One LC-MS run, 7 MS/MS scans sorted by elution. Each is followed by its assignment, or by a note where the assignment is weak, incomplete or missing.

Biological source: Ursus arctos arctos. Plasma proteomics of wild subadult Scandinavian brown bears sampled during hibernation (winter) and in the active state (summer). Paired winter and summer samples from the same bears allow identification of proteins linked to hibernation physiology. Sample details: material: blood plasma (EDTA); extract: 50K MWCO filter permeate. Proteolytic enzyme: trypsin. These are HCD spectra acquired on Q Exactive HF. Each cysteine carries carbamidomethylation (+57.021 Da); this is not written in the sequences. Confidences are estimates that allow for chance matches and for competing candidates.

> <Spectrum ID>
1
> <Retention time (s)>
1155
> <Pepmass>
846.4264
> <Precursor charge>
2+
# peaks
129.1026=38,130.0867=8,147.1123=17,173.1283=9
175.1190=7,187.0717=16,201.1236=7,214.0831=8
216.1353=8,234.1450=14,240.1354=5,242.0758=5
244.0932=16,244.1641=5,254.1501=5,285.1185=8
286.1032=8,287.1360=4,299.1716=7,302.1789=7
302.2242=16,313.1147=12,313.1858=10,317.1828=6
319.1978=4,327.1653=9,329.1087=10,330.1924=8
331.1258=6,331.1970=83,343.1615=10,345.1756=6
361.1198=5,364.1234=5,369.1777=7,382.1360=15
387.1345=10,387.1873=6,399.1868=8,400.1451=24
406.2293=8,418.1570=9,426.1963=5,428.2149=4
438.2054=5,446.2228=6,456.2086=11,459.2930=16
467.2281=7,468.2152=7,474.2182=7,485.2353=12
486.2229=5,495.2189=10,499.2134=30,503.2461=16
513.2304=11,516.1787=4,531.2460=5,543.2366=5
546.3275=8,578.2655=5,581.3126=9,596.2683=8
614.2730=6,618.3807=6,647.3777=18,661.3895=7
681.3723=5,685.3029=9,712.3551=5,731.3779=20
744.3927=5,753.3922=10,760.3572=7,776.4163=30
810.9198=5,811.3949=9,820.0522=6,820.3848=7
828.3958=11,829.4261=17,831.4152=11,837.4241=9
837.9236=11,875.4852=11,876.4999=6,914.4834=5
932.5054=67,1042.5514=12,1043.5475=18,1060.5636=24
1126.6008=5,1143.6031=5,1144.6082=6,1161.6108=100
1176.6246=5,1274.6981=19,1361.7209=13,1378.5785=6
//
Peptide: ADGSSITQGVETSKPSK
Match confidence: 0.75
Peak annotations: 129.1026 -> y1-18; 130.0867 -> y1-17; 147.1123 -> y1; 173.1283 -> SI-28 internal; 187.0717 -> b2; 201.1236 -> SI internal; 216.1353 -> y2-18; 234.1450 -> y2; 244.0932 -> b3; 287.1360 -> TQG internal; 299.1716 -> TSK-18 internal; 313.1147 -> b4-18; 313.1858 -> y3-18; 317.1828 -> TSK internal; 331.1258 -> b4; 331.1970 -> y3; 345.1756 -> GSSI internal; 387.1873 -> GVET internal; 400.1451 -> b5-18; 418.1570 -> b5; 446.2228 -> ETSK internal; 459.2930 -> y4; 503.2461 -> a6; 513.2304 -> b6-18; 531.2460 -> b6; 546.3275 -> y5; 581.3126 -> y11^2; 614.2730 -> b7-18; 647.3777 -> y6; 681.3723 -> y13^2; 744.3927 -> y15-18^2; 753.3922 -> y15^2; 760.3572 -> b8; 776.4163 -> y7; 810.9198 -> y16^2; 837.4241 -> p-18^2; 837.9236 -> p-17^2; 875.4852 -> y8; 914.4834 -> y9-18; 932.5054 -> y9; 1042.5514 -> y10-18; 1043.5475 -> y10-17; 1060.5636 -> y10; 1143.6031 -> y11-18; 1144.6082 -> y11-18+i; 1161.6108 -> y11; 1274.6981 -> y12; 1361.7209 -> y13

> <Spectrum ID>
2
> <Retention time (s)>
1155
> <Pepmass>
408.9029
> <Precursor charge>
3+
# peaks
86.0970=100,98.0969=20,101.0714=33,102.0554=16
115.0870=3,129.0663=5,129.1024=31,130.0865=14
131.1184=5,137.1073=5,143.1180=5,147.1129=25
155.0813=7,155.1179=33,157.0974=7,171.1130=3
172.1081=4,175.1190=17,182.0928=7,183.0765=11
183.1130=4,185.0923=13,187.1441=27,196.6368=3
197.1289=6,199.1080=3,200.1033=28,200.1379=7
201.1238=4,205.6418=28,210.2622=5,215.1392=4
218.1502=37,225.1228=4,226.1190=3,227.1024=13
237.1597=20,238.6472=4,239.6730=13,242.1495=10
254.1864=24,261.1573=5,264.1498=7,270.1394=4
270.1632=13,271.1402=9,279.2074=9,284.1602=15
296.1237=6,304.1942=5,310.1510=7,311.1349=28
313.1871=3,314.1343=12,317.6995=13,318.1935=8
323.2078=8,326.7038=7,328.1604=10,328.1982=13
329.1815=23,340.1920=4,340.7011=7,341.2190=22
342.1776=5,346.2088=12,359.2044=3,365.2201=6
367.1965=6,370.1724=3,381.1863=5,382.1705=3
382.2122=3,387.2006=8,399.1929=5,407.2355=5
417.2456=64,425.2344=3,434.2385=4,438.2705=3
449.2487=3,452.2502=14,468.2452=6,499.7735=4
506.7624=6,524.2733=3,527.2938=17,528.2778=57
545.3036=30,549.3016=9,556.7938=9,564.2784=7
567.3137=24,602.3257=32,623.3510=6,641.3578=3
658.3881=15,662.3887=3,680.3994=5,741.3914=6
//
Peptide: [Delta:H(2)C(2)]-VKSPELQAQAK
Match confidence: 0.90
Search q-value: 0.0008
Peak annotations: 86.0970 -> L/I immonium; 98.0969 -> a1; 101.0714 -> Q immonium; 102.0554 -> E immonium; 129.1024 -> y1-18; 130.0865 -> y1-17; 147.1129 -> y1; 157.0974 -> SP-28 internal; 171.1130 -> b3^2; 172.1081 -> QA-28 internal; 185.0923 -> SP internal; 199.1080 -> PE-28 internal; 200.1033 -> QA internal; 200.1379 -> y2-18; 201.1238 -> y2-17; 218.1502 -> y2; 227.1024 -> PE internal; 237.1597 -> b2-17; 242.1495 -> LQ internal; 254.1864 -> b2; 271.1402 -> AQA internal; 284.1602 -> b5^2; 296.1237 -> SPE-18 internal; 313.1871 -> KSP internal; 314.1343 -> SPE internal; 323.2078 -> b3-18; 328.1604 -> QAQ internal; 328.1982 -> y3-18; 329.1815 -> y3-17; 340.7011 -> b6^2; 341.2190 -> b3; 346.2088 -> y3; 417.2456 -> y4; 438.2705 -> b4; 468.2452 -> PELQ internal; 528.2778 -> y5-17; 545.3036 -> y5; 549.3016 -> b5-18; 567.3137 -> b5; 641.3578 -> y6-17; 658.3881 -> y6; 662.3887 -> b6-18; 680.3994 -> b6

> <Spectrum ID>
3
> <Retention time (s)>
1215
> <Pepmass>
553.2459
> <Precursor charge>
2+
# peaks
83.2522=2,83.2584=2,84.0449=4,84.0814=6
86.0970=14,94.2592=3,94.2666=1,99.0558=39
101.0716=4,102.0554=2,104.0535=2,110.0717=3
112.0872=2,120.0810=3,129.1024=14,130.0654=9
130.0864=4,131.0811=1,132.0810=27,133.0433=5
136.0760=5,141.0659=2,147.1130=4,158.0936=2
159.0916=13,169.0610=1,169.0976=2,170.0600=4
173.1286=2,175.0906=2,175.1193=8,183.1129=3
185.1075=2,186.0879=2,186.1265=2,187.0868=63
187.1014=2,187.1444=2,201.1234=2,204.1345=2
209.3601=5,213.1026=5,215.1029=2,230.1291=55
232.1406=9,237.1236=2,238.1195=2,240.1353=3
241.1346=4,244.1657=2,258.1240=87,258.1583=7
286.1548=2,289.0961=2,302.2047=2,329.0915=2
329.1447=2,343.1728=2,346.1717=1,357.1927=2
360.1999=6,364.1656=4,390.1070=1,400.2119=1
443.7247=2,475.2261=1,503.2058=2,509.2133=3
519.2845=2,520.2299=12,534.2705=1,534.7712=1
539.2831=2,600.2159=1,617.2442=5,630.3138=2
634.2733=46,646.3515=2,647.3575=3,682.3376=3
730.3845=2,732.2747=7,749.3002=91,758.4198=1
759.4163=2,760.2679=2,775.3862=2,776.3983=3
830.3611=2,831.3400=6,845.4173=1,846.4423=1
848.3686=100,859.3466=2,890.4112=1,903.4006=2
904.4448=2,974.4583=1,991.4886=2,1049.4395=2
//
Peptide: AWVN[Deamidated]NCQGR
Match confidence: 0.99
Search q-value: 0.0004
Peak annotations: 84.0449 -> Q-17 immonium; 101.0716 -> Q immonium; 112.0872 -> R-17 immonium; 133.0433 -> C(cam) immonium; 158.0936 -> y1-17; 159.0916 -> W immonium; 175.1193 -> y1; 186.0879 -> QG internal; 215.1029 -> VN[Deamidated] internal; 230.1291 -> a2; 232.1406 -> y2; 258.1240 -> b2; 258.1583 -> WV-28 internal; 286.1548 -> WV internal; 289.0961 -> CQ internal; 329.1447 -> VN[Deamidated]N internal; 343.1728 -> y3-17; 357.1927 -> b3; 360.1999 -> y3; 390.1070 -> N[Deamidated]NC internal; 503.2058 -> y4-17; 509.2133 -> y8-17^2; 520.2299 -> y4; 617.2442 -> y5-17; 634.2733 -> y5; 732.2747 -> y6-17; 749.3002 -> y6; 831.3400 -> y7-17; 848.3686 -> y7

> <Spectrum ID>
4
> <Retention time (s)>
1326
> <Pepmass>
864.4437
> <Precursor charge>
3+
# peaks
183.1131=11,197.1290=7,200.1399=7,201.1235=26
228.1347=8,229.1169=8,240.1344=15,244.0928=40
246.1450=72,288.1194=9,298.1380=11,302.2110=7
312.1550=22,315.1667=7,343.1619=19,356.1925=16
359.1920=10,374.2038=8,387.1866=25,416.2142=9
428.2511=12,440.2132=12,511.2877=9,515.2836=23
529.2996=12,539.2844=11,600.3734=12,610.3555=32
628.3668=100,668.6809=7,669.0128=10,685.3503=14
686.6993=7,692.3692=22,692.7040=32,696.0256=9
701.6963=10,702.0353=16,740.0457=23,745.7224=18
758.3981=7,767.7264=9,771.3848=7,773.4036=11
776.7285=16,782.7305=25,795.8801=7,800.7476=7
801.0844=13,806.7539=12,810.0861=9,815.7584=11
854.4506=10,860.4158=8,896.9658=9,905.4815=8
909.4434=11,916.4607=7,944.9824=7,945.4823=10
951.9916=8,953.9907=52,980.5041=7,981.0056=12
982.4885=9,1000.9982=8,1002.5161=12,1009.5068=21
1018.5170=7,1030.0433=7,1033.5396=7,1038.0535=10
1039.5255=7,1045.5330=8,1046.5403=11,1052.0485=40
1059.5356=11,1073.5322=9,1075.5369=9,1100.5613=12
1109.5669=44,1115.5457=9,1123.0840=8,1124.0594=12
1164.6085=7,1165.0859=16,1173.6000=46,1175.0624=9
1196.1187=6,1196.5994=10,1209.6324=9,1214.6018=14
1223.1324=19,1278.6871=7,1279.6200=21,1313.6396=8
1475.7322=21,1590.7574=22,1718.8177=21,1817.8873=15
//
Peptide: EKPRVQNELMVEEEDTALLGLR plus a sodium ion in place of a proton (+21.982 Da), site not determined
Match confidence: 0.30
Peak annotations: 916.4607 -> y16^2; 980.5041 -> y17^2; 981.0056 -> y17^2+i; 1115.5457 -> b19-17^2; 1124.0594 -> b19^2; 1475.7322 -> b12

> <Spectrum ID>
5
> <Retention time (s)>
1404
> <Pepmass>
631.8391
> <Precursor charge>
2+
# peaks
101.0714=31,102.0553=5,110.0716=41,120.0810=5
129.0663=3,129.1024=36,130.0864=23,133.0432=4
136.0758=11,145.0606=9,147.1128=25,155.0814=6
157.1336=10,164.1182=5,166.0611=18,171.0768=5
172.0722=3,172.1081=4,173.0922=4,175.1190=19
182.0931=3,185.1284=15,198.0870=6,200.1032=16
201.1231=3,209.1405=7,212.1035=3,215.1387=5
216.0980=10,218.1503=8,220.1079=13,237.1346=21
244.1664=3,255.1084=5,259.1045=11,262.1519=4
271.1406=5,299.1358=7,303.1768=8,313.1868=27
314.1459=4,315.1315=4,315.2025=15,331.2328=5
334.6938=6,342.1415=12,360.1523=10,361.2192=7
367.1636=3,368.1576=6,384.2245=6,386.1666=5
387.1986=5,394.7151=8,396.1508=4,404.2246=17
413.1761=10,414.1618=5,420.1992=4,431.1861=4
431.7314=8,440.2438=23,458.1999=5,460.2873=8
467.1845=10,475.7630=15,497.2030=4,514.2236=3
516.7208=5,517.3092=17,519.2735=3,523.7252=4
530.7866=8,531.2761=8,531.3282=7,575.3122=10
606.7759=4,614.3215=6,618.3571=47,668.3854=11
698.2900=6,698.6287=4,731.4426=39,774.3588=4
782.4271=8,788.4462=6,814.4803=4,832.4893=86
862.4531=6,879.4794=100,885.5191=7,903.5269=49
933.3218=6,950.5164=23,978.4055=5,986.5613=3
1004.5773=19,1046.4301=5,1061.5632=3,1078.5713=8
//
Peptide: unidentified

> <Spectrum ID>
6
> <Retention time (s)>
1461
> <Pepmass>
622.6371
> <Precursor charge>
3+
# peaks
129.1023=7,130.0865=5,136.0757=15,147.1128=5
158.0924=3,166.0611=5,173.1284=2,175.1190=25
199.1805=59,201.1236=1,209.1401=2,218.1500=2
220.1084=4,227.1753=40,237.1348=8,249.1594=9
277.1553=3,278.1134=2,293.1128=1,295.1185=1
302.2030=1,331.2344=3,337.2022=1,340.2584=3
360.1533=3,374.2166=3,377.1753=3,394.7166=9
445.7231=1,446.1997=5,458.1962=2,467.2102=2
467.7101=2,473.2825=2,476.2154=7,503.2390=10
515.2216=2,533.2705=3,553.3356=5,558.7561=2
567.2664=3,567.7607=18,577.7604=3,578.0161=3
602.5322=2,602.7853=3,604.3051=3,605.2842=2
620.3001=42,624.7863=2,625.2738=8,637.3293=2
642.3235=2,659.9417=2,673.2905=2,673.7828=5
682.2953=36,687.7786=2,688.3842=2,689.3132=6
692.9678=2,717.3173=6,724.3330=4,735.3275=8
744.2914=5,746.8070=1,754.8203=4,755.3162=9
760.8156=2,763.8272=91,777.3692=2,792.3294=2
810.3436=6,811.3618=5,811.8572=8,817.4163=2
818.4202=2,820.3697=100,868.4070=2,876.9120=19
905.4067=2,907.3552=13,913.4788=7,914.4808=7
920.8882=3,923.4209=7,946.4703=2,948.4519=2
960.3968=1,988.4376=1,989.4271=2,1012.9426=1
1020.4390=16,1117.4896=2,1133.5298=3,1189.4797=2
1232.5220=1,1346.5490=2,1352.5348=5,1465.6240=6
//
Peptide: LLIYNDENRN[Deamidated]SGVSDR
Match confidence: 0.95
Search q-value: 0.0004
Peak annotations: 136.0757 -> Y immonium; 158.0924 -> y1-17; 175.1190 -> y1; 199.1805 -> a2; 227.1753 -> b2; 249.1594 -> IY-28 internal; 277.1553 -> IY internal; 278.1134 -> YN internal; 340.2584 -> b3; 360.1533 -> y3-17; 377.1753 -> y3; 503.2390 -> y9^2; 515.2216 -> DENR internal; 533.2705 -> y5; 558.7561 -> y10-18^2; 567.7607 -> y10^2; 620.3001 -> y6; 625.2738 -> y11^2; 673.2905 -> y12-18^2; 673.7828 -> y12-17^2; 682.2953 -> y12^2; 717.3173 -> y7-18; 735.3275 -> y7; 754.8203 -> y13-18^2; 755.3162 -> y13-17^2; 763.8272 -> y13^2; 811.3618 -> y14-18^2; 811.8572 -> y14-17^2; 820.3697 -> y14^2; 876.9120 -> y15^2; 988.4376 -> y9-17; 1117.4896 -> y10-17; 1232.5220 -> y11-17; 1346.5490 -> y12-17

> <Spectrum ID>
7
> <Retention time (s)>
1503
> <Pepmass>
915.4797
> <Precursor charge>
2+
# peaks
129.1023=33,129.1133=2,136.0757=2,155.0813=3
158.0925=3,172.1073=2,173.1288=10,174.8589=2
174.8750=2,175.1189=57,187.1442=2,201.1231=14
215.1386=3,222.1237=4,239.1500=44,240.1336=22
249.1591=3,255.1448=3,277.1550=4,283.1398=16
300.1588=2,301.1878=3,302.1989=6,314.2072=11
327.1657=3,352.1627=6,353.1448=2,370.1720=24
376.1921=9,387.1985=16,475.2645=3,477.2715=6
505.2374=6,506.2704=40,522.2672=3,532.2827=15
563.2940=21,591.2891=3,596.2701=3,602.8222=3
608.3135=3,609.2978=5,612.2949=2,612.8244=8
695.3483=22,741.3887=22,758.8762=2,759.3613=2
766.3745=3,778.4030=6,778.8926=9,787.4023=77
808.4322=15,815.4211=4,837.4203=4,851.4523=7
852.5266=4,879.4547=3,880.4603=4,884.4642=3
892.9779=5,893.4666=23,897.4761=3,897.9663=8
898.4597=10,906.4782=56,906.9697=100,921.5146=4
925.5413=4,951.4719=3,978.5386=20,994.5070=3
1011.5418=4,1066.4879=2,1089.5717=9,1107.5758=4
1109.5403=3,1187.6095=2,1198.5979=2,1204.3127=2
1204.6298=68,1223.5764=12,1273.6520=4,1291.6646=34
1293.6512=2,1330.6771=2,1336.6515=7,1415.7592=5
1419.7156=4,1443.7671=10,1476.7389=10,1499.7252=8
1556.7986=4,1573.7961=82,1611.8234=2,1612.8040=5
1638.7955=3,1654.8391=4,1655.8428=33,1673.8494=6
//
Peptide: QKPGQSPEGLIYGVSNR
Match confidence: 0.75
Peak annotations: 129.1133 -> R immonium; 136.0757 -> Y immonium; 155.0813 -> PG internal; 158.0925 -> y1-17; 175.1189 -> y1; 239.1500 -> b2-18; 240.1336 -> b2-17; 249.1591 -> IY-28 internal; 277.1550 -> IY internal; 283.1398 -> PGQ internal; 370.1720 -> PGQS internal; 376.1921 -> y3; 475.2645 -> y4; 522.2672 -> b5-17; 532.2827 -> y5; 596.2701 -> PGQSPE internal; 602.8222 -> y11^2; 608.3135 -> b6-18; 609.2978 -> b6-17; 695.3483 -> y6; 778.4030 -> y15-18^2; 778.8926 -> y15-17^2; 787.4023 -> y15^2; 808.4322 -> y7; 851.4523 -> y16^2; 906.4782 -> p-18^2; 906.9697 -> p-17^2; 921.5146 -> y8; 978.5386 -> y9; 1089.5717 -> y10-18; 1107.5758 -> y10; 1187.6095 -> y11-17; 1204.6298 -> y11; 1273.6520 -> y12-18; 1291.6646 -> y12; 1419.7156 -> y13; 1476.7389 -> y14; 1573.7961 -> y15; 1638.7955 -> b16-17; 1655.8428 -> b16